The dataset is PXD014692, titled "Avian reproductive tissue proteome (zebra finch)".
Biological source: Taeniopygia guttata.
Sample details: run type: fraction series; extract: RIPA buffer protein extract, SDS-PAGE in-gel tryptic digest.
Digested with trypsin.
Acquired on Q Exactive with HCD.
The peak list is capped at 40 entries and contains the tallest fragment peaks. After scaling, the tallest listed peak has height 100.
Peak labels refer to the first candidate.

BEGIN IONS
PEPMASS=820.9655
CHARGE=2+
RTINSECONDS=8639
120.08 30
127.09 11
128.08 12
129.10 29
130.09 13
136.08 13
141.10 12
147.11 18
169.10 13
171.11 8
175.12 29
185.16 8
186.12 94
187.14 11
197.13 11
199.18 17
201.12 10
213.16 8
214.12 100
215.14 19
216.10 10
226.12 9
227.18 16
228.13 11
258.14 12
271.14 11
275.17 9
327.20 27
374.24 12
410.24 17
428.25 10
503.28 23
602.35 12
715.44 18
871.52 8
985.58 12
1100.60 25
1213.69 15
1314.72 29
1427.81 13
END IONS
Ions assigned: y1 = 147.11 | y2 = 275.17 | y3 = 374.24 | y4 = 503.28 | y5 = 602.35 | y6 = 715.44 | y8 = 871.52 | y9 = 985.58 | y10 = 1100.60 | y11 = 1213.69 | y12 = 1314.72 | y13 = 1427.81 | b2 = 214.12 | b3 = 327.20 | b4 = 428.25 | y1-H2O = 129.10 | y1-NH3 = 130.09 | y2-NH3 = 258.14 | b4-H2O = 410.24 | a2 = 186.12 | internal VI-CO = 185.16 | internal IT-CO = 187.14 | internal IT-H2O = 197.13 | internal VI = 213.16 | internal IT = 215.14 | internal VQ = 228.13 | internal NGV = 271.14
Top candidate: NVITLDNGVLVQ[+0.9840]VQK - 99%
Modifications: deamidation on Q12
Calculated monoisotopic mass: 1639.9145 Da
Mass error: +1.2 ppm
Precursor neutral mass: 1639.916 Da
Order not shown by the fragments: N1-V2, G8-V9